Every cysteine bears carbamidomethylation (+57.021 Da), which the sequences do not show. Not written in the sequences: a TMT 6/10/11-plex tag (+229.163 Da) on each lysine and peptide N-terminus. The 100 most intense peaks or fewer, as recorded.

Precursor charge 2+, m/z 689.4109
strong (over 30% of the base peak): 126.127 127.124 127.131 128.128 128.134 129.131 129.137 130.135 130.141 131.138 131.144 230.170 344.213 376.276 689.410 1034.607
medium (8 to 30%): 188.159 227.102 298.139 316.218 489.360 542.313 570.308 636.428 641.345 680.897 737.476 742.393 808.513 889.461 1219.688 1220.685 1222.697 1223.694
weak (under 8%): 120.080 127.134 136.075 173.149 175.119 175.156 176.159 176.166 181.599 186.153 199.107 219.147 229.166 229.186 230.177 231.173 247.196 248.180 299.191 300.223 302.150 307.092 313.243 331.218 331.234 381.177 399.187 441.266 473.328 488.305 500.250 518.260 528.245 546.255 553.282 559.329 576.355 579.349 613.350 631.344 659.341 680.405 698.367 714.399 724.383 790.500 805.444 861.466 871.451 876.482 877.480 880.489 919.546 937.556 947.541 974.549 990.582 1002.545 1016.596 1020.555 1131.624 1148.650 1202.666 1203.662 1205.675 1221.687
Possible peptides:
#1 NPEATFLK (near certain, 99%)
Modifications: only the fixed ones
Elemental formula: C58[13C]8H106N12[15N]2O17
Calculated monoisotopic mass: 1376.8069 Da
Error: +0.2 ppm
Explained intensity: 85%
Bond coverage: 7 of 7
Stretches of unproven order: none
Marked peaks: 230.170 -> whole tag, 344.213 -> b1, 689.410 -> p 2+, 130.135 -> reporter ion, 126.127 -> reporter ion, 127.124 -> reporter ion, 130.141 -> reporter ion, 131.144 -> reporter ion, 129.137 -> reporter ion, 376.276 -> y1, 128.134 -> reporter ion, 1034.607 -> y7, 127.131 -> reporter ion, 128.128 -> reporter ion, 131.138 -> reporter ion, 129.131 -> reporter ion, 316.218 -> a1, 489.360 -> y2, 636.428 -> y3, 570.308 -> b3, 808.513 -> y5, 737.476 -> y4, 742.393 -> b5, 641.345 -> b4, 298.139 -> int PEA, 889.461 -> b6, 227.102 -> int PE, 542.313 -> a3, 680.897 -> p-NH3 2+, 1002.545 -> b7, 937.556 -> y6, 724.383 -> b5-H2O, 399.187 -> int PEAT, 613.350 -> a4, 199.107 -> int PE-CO, 861.466 -> a6, 441.266 -> b2, 714.399 -> a5, 871.451 -> b6-H2O, 120.080 -> immonium F, 546.255 -> int PEATF, 1016.596 -> y7-H2O, 919.546 -> y6-H2O, 659.341 -> int PEATFL, 974.549 -> a7, 680.405 -> p-H2O 2+, 553.282 -> b3-NH3, 231.173 -> whole tag isotope, 127.134 -> reporter ion, 790.500 -> y5-H2O

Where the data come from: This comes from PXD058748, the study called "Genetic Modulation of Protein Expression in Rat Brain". The sample was prepared from Rattus norvegicus. Sample conditions: material: whole brain. The enzyme used for digestion was trypsin. MS2 spectra: HCD, acquired on Orbitrap Fusion.